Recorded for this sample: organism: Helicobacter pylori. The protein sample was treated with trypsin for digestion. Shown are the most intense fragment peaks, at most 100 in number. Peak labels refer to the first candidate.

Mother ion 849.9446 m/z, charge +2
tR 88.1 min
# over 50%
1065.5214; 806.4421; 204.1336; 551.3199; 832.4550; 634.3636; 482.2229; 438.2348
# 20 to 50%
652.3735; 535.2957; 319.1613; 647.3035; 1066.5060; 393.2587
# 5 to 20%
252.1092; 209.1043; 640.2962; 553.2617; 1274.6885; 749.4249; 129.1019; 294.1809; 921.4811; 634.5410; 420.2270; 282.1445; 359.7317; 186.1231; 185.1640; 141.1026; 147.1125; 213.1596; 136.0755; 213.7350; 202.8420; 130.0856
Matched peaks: [(129.1019, "y1-H2O"), (130.0856, "y1-NH3"), (136.0755, "imm(Y)"), (147.1125, "y1"), (185.1640, "a2"), (213.1596, "b2"), (319.1613, "y2"), (482.2229, "y3"), (535.2957, "b5"), (553.2617, "y4"), (634.3636, "b6"), (640.2962, "y5"), (1065.5214, "y10")]
Possible identities: {"IVAHNVGSAPLSAYD(+57.02)K": "moderate", "IVAHNVGSAPLSAYDK(+57.02)": "very low"}
The fragments leave the site open.
Neutral mass: 1697.875 Da